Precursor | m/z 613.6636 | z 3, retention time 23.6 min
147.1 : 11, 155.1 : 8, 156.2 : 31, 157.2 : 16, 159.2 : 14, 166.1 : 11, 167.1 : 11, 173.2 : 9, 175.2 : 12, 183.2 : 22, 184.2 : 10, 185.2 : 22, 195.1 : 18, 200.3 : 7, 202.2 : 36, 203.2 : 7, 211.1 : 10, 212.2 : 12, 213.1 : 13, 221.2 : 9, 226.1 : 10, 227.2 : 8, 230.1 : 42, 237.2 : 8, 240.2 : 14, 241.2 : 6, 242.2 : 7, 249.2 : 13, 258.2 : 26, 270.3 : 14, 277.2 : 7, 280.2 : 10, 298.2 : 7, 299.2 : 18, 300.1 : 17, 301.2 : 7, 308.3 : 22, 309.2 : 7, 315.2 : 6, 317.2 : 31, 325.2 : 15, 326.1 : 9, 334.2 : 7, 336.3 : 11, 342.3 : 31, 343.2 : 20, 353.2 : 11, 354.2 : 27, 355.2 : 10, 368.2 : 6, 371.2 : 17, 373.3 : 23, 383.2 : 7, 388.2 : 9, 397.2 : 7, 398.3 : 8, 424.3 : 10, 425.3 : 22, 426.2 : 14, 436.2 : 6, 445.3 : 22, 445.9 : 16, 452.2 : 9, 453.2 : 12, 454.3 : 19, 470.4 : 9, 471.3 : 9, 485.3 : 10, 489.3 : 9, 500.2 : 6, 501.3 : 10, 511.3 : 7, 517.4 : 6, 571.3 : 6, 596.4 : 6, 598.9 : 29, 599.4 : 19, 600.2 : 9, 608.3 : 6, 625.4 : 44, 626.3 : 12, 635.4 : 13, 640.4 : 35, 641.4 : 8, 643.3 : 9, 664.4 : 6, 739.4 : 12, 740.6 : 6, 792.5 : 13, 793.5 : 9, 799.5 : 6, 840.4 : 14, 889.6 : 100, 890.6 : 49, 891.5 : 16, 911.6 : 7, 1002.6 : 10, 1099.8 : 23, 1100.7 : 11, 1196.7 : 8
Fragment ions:
175.2 → y1
373.3 → y3
501.3 → y4
664.4 → y5
368.2 → y6++
792.5 → y7
889.6 → y8
445.3 → y8++
1002.6 → y9
1099.8 → y10
1196.7 → y11
598.9 → y11++
571.3 → y16+++
258.2 → b2
371.2 → b3
643.3 → b6
240.2 → b2-H2O
353.2 → b3-H2O
354.2 → b3-NH3
424.3 → b4-H2O
425.3 → b4-NH3
511.3 → b5-H2O
625.4 → b6-H2O
230.1 → a2
626.3 → b6-H2O 13C
890.6 → y8 13C
1100.7 → y10 13C
First choice: QELASNPPLPGAYKPTR
Reliability: 99%
Mods: none | Elemental formula: C82H131N23O25 | Theoretical neutral mass: 1837.9686 Da | Precursor error: +0.2 ppm | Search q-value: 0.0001 | Source protein: Staphylococcal nuclease domain-containing protein 1 (LOC552259, A0A7M7R8D2) | Location: 701-717 | Taxon: Apis mellifera | Precursor neutral mass: 1837.969 Da

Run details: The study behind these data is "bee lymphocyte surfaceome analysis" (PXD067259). The sample was obtained from Apis mellifera. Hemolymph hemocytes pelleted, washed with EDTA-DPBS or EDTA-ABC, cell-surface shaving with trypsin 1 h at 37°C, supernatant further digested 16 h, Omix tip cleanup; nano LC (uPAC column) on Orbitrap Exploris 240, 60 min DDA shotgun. Sample conditions: material: hemocytes; extract: cell-surface tryptic shaving peptides. Digestion was done with trypsin. Instrument and fragmentation method: Orbitrap Exploris 240, HCD. Fragment m/z values are accurate only to about 0.5.